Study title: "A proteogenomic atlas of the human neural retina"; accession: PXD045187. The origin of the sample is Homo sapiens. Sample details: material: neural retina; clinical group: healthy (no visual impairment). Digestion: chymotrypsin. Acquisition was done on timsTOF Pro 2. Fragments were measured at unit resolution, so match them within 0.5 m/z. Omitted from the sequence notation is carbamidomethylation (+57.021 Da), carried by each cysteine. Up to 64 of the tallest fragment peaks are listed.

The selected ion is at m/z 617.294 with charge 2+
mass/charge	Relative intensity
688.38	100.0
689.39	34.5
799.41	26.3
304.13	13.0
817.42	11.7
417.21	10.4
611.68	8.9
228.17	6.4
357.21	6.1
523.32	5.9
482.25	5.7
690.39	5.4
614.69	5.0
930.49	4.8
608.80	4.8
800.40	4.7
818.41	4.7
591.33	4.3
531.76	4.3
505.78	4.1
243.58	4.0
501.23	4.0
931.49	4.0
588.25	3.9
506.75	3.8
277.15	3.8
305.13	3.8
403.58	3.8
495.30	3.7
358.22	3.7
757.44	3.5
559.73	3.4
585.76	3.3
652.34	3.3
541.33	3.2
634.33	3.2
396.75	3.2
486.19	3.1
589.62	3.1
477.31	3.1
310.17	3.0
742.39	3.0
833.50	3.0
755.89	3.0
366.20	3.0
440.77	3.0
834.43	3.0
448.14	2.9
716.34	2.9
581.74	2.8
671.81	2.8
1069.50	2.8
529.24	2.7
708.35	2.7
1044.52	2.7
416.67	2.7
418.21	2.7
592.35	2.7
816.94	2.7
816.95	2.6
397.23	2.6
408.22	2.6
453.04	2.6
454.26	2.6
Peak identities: y6 at 688.38 | y6 13C at 689.39 | y7-H2O at 799.41 | b2 at 304.13 | y7 at 817.42 | b3 at 417.21 | y8 at 930.49 | y7 13C at 818.41 | y5 at 591.33 | y2-H2O at 277.15 | y4-NH3 at 477.31 | y3 at 366.20 | b4-NH3 at 529.24 | y9 at 1044.52 | b3 13C at 418.21
Best hit: (ac)-M(ox)NLEPPKAEF - very strong, 99%
PTMs: acetylation on the N-terminus and oxidation on M1
Formula: C55H84N12O18S
Matched intensity: 56%
Bond coverage: 6 of 9
Source protein: Retinal rod rhodopsin-sensitive cGMP 3',5'-cyclic phosphodiesterase subunit gamma (PDE6G, P18545)
Residues: 1-10
Protein's organism: Homo sapiens
Residues the ladder does not order: P6-K7, A8-F10